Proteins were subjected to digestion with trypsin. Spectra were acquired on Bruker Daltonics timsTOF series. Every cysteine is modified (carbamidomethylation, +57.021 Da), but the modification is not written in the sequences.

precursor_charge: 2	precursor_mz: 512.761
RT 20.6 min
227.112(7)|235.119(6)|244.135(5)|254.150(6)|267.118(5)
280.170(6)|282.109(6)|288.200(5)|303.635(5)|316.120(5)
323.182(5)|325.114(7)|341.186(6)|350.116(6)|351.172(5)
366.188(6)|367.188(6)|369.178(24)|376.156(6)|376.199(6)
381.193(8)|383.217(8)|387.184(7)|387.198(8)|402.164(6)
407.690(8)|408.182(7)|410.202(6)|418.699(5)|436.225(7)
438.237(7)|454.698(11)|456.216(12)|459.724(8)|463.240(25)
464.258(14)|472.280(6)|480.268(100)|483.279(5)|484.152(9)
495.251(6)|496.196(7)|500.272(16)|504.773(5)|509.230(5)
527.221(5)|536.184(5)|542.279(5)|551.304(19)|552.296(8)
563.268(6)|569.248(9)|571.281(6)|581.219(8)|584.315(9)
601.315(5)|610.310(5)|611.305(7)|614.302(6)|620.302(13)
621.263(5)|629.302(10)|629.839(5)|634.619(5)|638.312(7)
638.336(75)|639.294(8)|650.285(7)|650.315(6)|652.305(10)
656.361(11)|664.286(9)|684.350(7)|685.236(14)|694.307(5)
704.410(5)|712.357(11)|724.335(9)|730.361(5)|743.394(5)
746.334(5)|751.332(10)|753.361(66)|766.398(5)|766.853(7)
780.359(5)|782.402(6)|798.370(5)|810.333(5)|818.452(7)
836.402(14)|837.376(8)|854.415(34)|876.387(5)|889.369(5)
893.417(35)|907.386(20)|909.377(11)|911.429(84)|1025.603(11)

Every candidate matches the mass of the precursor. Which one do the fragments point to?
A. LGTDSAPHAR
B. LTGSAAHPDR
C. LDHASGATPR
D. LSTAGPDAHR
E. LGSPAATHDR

LGTDSAPHAR (A).

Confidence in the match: firm
Annotated peaks:
mz,ion
235.12,int. PH
254.15,b3-H2O
366.19,y3-NH3
369.18,b4-H2O
383.22,y3
387.18,b4
418.70,y8-H2O++
456.22,y9++
463.24,y4-NH3
480.27,y4
551.30,y5
638.34,y6
753.36,y7
836.40,y8-H2O
837.38,y8-NH3
854.42,y8
893.42,y9-H2O
911.43,y9